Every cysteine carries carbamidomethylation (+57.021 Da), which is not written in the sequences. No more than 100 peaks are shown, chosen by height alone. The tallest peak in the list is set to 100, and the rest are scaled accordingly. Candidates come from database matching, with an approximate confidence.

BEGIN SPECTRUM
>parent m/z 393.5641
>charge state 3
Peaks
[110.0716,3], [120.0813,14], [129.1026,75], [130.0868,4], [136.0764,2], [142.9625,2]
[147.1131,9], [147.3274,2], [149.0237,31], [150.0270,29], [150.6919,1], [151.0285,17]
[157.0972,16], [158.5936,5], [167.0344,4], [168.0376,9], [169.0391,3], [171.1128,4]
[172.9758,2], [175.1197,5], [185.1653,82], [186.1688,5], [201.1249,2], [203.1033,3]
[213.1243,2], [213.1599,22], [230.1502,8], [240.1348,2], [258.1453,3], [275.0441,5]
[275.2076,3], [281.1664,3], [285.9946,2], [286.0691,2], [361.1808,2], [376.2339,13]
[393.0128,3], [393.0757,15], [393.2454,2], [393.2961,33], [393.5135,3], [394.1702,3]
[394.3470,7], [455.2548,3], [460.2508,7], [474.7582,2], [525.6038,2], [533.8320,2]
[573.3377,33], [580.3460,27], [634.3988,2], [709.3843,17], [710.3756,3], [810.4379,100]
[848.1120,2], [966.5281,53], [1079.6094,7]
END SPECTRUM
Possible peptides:
- VIGVTEGFTKK [99%]
Mods: none
Formula: C54H91N13O16
Theoretical neutral mass: 1177.6707 Da
Precursor mass error: -0.2 ppm
Bonds covered: 8 of 10
Order not fixed by the main ion series: G7-T9
Fragment ions: immonium F = 120.0813, y1-H2O = 129.1026, y1-NH3 = 130.0868, y1 = 147.1131, internal GV = 157.0972, internal IG = 171.1128, a2 = 185.1653, a2 13C = 186.1688, internal VT = 201.1249, b2 = 213.1599, internal TK = 230.1502, internal GVT-H2O = 240.1348, internal GVT = 258.1453, y2 = 275.2076, y8++ = 455.2548, y9-H2O++ = 474.7582, y5 = 580.3460, y6 = 709.3843, y7 = 810.4379, y9 = 966.5281, y10 = 1079.6094

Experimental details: The specimen is from Escherichia coli. Experimental condition: strain: chi1488 (minicell-producing); material: minicells (cell poles); extract: anti-GFP pull-down of MS2-GFP-bound RNA, on-bead tryptic digest. Digestion of the proteins employed trypsin. Note that the instrument was Q Exactive Plus. Note that fragments of known charge are reported as if singly charged.